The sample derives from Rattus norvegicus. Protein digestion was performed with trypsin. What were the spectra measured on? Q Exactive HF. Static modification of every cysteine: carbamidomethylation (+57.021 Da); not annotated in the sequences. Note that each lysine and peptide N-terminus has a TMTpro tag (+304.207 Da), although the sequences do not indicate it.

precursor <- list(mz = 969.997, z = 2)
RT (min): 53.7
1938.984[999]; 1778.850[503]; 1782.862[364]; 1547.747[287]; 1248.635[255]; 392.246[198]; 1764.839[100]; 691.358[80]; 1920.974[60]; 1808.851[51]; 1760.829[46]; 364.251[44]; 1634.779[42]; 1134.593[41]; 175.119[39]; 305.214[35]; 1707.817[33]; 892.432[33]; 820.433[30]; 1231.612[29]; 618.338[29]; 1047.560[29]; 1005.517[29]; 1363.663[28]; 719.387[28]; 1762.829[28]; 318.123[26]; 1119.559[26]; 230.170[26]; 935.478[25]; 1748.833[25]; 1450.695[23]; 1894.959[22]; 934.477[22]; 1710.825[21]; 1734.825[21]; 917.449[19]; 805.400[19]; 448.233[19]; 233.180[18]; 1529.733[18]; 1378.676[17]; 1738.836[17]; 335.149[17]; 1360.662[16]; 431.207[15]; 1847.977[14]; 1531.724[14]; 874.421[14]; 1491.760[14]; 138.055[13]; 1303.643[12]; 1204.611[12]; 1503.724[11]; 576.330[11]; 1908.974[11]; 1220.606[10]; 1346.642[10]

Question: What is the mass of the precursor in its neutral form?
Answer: 1937.979 Da. Working: subtract the proton mass 1.00728 from the m/z, then multiply by 2.

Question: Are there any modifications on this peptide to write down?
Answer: The answer is no.

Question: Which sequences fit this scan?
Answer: SPSDNSLNTTGIICR (firm)

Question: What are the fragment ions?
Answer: 1938.984 (p) | 1547.747 (y14) | 1248.635 (y11) | 392.246 (b1) | 691.358 (b4) | 364.251 (a1) | 1134.593 (y10) | 175.119 (y1) | 305.214 (tag ion) | 892.432 (b6) | 820.433 (y7) | 1231.612 (y11-NH3) | 618.338 (y5) | 1047.560 (y9) | 1005.517 (b7) | 1363.663 (y12) | 719.387 (y6) | 318.123 (y2-NH3) | 1119.559 (b8) | 935.478 (y8 13C) | 1450.695 (y13) | 934.477 (y8) | 917.449 (y8-NH3) | 805.400 (b5) | 448.233 (y3) | 1529.733 (y14-H2O) | 1378.676 (b11) | 335.149 (y2) | 1360.662 (b11-H2O) | 431.207 (y3-NH3) | 874.421 (b6-H2O) | 1491.760 (b12) | 1303.643 (b10-H2O) | 576.330 (b3) | 1220.606 (b9) | 1346.642 (y12-NH3)

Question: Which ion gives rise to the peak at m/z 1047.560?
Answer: Assignment for m/z 1047.560: y9, i.e. the last 9 residues (LNTTGIICR), charge 1+.

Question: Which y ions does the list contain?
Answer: y1, y2, y3, y5, y6, y7, y8, y9, y10, y11, y12, y13 and y14.

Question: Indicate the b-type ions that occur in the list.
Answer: b1, b3, b4, b5, b6, b7, b8, b9, b11 and b12.